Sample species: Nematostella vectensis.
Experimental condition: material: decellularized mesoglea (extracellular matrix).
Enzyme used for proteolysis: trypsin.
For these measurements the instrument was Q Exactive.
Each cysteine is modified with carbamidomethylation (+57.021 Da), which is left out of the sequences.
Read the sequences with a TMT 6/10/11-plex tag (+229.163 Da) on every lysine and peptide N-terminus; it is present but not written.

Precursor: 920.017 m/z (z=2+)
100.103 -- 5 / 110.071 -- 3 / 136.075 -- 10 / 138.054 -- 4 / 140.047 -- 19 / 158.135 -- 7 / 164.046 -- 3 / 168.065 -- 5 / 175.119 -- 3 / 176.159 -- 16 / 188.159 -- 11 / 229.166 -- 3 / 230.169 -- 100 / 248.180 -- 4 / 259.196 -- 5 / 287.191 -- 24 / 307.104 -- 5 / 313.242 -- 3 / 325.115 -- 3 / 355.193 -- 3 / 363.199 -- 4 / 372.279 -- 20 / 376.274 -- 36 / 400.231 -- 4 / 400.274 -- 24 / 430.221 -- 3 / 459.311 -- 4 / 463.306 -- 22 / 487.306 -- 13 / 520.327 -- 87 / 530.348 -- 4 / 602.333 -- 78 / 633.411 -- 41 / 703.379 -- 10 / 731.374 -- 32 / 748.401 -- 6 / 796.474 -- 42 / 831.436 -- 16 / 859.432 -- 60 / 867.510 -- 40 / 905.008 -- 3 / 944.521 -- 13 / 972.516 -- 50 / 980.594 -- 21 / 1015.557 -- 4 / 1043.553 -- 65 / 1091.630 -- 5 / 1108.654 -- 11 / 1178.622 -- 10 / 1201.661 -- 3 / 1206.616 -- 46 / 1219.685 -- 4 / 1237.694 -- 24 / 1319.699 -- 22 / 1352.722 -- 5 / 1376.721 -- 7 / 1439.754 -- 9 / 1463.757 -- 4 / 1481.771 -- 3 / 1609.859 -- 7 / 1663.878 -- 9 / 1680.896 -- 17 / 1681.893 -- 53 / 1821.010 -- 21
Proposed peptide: GLSDEQLAYIGSK 99%
Calculated mass: 1838.0191 Da; Matched intensity: 80%; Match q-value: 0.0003; Species: Nematostella vectensis; Observed mass: 1838.019 Da; Residues the ladder does not order: none
Fragment assignments:
  376.274 y(1)
  463.306 y(2)
  520.327 y(3)
  633.411 y(4)
  796.474 y(5)
  867.510 y(6)
  980.594 y(7)
  1108.654 y(8)
  1237.694 y(9)
  1352.722 y(10)
  1439.754 y(11)
  287.191 b(1)
  400.274 b(2)
  487.306 b(3)
  602.333 b(4)
  731.374 b(5)
  859.432 b(6)
  972.516 b(7)
  1043.553 b(8)
  1206.616 b(9)
  1319.699 b(10)
  1376.721 b(11)
  1463.757 b(12)
  1091.630 y(8)-NH3
  1219.685 y(9)-H2O
  259.196 a(1)
  372.279 a(2)
  459.311 a(3)
  703.379 a(5)
  831.436 a(6)
  944.521 a(7)
  1015.557 a(8)
  1178.622 a(9)
  136.075 immonium Y
  230.169 tag ion